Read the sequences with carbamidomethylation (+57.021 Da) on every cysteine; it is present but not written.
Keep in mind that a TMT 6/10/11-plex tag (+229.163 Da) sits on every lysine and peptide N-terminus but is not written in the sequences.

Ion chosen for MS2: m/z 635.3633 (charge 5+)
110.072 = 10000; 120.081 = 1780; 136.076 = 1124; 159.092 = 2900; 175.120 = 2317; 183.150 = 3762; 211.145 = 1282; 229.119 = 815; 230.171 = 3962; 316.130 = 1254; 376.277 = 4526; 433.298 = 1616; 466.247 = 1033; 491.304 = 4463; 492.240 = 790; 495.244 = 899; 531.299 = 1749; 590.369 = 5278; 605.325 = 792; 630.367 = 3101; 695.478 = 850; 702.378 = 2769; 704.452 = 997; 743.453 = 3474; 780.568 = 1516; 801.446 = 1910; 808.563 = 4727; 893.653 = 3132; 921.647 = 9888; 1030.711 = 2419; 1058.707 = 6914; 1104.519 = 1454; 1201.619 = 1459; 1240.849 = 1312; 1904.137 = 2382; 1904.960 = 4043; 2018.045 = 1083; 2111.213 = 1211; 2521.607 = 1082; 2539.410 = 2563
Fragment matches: 175.120 y1 +R; 492.240 y3 +MW; 605.325 y4 +L; 702.378 y5 +P; 801.446 y6 +V; 1904.960 y14; 2018.045 y15 +L; 695.478 b4; 808.563 b5 +L; 921.647 b6 +L; 1058.707 b7 +H; 780.568 a5; 893.653 a6; 1030.711 a7; 183.150 int PL-CO; 211.145 int PL; 110.072 Imm-H; 159.092 Imm-W; 230.171 cleaved tag
Rank 1: RPVLLLHPLGGWTKDDDVPLMWR
Estimated confidence: high, 99%
Formula: C142[13C]8H236N36[15N]2O35S
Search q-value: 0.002
From protein: Bifunctional 3'-phosphoadenosine 5'-phosphosulfate synthase 1 (PAPSS1, O43252)
Position in protein: 446-468

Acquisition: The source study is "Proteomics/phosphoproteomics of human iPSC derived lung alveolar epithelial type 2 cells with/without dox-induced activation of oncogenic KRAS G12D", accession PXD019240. Sample origin: Homo sapiens. Tryptic digestion, TMT 10-plex labelling of eight samples, pooling, basic reversed-phase HPLC into 12 fractions; each fraction analysed directly for proteome and after phosphopeptide enrichment; HCD on Q Exactive HF-X; MaxQuant/Andromeda peak lists. Digest: trypsin. Acquired on Q Exactive HF-X. Multiply charged fragments may be listed at their singly charged m/z, since the data were charge-deconvoluted.